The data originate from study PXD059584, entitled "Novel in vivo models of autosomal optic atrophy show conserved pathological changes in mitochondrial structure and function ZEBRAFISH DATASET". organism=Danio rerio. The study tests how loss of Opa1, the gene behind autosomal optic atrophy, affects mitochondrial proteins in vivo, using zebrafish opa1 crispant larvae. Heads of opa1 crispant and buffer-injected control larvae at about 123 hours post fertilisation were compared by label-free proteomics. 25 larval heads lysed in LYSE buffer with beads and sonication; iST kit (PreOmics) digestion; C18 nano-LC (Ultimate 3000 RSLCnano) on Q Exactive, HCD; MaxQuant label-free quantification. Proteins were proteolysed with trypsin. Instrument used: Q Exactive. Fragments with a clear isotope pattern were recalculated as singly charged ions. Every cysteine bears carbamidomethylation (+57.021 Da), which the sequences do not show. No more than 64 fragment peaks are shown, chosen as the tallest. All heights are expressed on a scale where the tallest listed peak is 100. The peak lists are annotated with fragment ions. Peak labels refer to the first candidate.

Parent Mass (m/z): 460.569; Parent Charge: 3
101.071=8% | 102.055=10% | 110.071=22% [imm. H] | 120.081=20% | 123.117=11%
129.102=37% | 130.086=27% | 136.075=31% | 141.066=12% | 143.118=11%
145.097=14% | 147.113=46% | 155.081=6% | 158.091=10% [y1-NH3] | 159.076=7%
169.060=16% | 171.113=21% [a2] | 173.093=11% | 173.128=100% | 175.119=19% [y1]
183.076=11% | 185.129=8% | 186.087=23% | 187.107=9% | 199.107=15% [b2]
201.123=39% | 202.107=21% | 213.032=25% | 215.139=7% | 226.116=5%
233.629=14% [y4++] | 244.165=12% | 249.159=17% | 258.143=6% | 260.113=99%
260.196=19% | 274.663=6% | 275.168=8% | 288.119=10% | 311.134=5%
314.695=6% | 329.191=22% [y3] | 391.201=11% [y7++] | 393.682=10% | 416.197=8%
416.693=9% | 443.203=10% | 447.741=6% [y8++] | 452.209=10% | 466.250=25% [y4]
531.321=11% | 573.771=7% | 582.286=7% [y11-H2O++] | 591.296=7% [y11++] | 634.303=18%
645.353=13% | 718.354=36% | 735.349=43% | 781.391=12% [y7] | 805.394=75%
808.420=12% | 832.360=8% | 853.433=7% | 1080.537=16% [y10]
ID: TPTADLDTVHGPR
Assignment confidence: high, 99%
Mods: none | Chemical formula: C58H94N18O21 | Theoretical neutral mass: 1378.6841 Da | Share of listed intensity explained: 17% | Cleavages seen: 7 of 12 | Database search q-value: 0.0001 | From protein: Procollagen C-endopeptidase enhancer b (pcolceb, B3DJG2) | Organism: Danio rerio | Observed mass: 1378.685 Da | Stretches of unproven order: T1-P2, A4-D5, D7-V9, G11-P12